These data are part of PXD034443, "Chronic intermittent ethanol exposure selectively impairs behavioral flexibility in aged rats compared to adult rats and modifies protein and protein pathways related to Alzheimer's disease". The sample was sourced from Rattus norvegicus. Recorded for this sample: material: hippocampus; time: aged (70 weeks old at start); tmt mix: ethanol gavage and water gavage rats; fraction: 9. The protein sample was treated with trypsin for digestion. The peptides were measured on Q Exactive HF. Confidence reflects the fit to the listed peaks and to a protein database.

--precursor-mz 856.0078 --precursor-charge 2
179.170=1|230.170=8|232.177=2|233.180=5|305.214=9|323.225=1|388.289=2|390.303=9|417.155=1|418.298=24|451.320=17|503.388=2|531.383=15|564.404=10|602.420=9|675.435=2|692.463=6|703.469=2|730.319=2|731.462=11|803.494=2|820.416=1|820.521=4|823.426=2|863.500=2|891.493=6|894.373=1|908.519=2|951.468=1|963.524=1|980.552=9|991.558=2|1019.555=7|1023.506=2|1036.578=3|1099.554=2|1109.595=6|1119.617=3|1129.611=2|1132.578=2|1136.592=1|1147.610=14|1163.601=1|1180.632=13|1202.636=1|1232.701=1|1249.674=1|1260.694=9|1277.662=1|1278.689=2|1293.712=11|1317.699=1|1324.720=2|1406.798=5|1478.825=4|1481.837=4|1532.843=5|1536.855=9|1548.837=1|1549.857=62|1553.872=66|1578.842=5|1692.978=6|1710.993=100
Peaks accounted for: 451.320 (y1), 564.404 (y2), 692.463 (y3), 820.521 (y4), 980.552 (y5), 1109.595 (y6), 1180.632 (y7), 1293.712 (y8), 418.298 (b1), 531.383 (b2), 602.420 (b3), 731.462 (b4), 891.493 (b5), 1019.555 (b6), 1147.610 (b7), 1260.694 (b8), 675.435 (y3-NH3), 803.494 (y4-NH3), 963.524 (y5-NH3), 1163.601 (y7-NH3), 390.303 (a1), 503.388 (a2), 703.469 (a4), 863.500 (a5), 991.558 (a6), 1119.617 (a7), 1232.701 (a8), 417.155 (C(+57.02)QQ internal), 305.214 (tag ion)
Candidates:
1) (+304.21)-LIAEC(+57.02)QQLK(+304.21): 99%
Elemental formula: C63[13C]14H133N15[15N]4O21S | Calculated monoisotopic mass: 1709.9995 Da | Protein: Serine/threonine-protein kinase SIK3 (Sik3, M0RD40) | Location: 329-337 | Species: Rattus norvegicus | Neutral mass: 1710.001 Da | Stretches of unproven order: none